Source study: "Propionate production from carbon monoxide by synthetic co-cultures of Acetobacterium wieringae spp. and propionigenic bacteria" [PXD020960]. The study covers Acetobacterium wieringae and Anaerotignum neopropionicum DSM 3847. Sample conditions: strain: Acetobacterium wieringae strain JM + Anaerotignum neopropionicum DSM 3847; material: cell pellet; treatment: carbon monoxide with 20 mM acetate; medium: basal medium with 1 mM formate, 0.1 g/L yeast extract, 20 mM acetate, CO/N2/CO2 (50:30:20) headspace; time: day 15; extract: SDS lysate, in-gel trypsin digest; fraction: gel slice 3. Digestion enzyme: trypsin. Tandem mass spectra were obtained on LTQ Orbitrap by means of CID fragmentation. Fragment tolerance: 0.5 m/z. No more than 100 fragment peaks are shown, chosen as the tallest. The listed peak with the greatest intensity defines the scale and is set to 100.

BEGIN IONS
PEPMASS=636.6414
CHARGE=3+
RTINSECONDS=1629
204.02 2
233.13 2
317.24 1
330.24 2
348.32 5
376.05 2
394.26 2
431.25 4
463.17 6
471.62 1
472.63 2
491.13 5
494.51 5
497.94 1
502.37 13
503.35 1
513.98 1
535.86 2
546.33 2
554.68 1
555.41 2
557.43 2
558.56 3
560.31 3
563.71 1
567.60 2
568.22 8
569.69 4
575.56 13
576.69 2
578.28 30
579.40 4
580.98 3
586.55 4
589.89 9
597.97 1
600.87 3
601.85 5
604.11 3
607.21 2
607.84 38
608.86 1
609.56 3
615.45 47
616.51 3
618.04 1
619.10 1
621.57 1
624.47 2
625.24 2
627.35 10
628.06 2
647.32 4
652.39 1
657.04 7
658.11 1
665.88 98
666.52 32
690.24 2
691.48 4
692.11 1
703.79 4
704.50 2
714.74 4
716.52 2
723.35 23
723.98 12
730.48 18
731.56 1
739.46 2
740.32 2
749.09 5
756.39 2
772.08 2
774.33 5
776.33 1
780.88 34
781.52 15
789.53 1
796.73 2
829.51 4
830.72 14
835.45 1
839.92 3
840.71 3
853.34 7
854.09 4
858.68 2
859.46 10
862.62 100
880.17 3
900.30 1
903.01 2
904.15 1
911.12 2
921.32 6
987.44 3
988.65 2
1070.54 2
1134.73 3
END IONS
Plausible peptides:
#1 SPYDDPVM(+15.99)KEDIANLGK (prob. 0.99)
Modifications: oxidation on M8; Formula: C82H130N20O30S; Precursor error: +2.2 ppm; Matched intensity: 67%; Order taken from the database: P6-V7, N14-K17
Interpreted peaks: {"348.32": "b3", "431.25": "y4", "463.17": "b4", "494.51": "y9++", "502.37": "y5", "503.35": "y5 M+1", "560.31": "b5-H2O", "568.22": "y10++", "575.56": "y15+++", "578.28": "b5", "579.40": "b5 M+1", "589.89": "b10++", "607.84": "y16+++", "615.45": "y6", "616.51": "y6 M+1", "665.88": "y12++", "703.79": "b12++", "723.35": "y13++", "730.48": "y7", "731.56": "y7 M+1", "774.33": "b7", "780.88": "y14++", "859.46": "y8", "862.62": "y15++", "911.12": "y16++", "921.32": "b8", "1134.73": "y10"}